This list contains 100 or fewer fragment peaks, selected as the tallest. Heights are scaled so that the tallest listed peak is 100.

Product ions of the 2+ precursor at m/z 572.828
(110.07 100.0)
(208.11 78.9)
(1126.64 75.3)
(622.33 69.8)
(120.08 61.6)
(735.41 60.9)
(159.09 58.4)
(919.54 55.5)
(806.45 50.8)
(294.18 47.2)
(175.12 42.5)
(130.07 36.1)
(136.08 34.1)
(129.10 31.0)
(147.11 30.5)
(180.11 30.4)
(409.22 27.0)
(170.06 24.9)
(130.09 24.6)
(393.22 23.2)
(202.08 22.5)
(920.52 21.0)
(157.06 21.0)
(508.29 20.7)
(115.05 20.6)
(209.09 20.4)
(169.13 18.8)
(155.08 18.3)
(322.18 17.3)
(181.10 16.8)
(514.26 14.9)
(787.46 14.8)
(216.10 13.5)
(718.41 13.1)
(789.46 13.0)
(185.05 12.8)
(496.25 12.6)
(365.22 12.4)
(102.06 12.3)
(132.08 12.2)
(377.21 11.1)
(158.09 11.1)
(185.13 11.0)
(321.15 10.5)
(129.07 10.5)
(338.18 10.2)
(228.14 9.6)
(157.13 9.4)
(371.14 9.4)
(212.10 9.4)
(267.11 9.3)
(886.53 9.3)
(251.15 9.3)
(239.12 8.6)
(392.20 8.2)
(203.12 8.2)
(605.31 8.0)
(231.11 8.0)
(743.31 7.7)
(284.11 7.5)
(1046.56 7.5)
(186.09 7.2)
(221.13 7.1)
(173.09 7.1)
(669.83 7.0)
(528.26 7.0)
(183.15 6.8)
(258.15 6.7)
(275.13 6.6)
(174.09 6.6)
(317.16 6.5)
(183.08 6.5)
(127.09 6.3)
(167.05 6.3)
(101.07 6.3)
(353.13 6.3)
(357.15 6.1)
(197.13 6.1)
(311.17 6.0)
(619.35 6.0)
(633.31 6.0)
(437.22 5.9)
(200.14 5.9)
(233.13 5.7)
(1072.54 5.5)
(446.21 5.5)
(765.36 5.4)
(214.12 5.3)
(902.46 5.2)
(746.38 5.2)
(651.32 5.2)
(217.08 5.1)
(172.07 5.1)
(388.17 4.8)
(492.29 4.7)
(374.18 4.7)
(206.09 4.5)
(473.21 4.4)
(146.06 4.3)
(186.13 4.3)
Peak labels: 175.12 = y1+, 338.18 = y2+, 409.22 = y3+, 508.29 = y4+, 622.33 = y5+, 735.41 = y6+, 806.45 = y7+, 919.54 = y8+, 158.09 = y1-NH3+, 605.31 = y5-NH3+, 208.11 = b2-H2O+, 209.09 = b2-NH3+, 322.18 = b3-NH3+, 393.22 = b4-NH3+, 619.35 = b6-H2O+, 789.46 = b8-H2O+, 101.07 = a1+, 136.08 = imm Y
Assignment: QPLALNVAYR
ID confidence: 99%
Modifications: none
Explained intensity: 32%
Bonds covered: 8 of 9
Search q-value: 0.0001
From protein: Interleukin enhancer-binding factor 2 (Ilf2, Q7TP98)
Location: 333-342

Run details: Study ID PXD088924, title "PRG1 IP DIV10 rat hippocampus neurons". The sample comes from Rattus norvegicus. Experimental condition: material: primary hippocampal neurons, immunoprecipitate; time: 10 days in vitro. The protease here was trypsin. The experiment used Q Exactive HF-X as its mass spectrometer. The peak lists were processed by MaxQuant, which moves fragments of known charge to their 1+ m/z.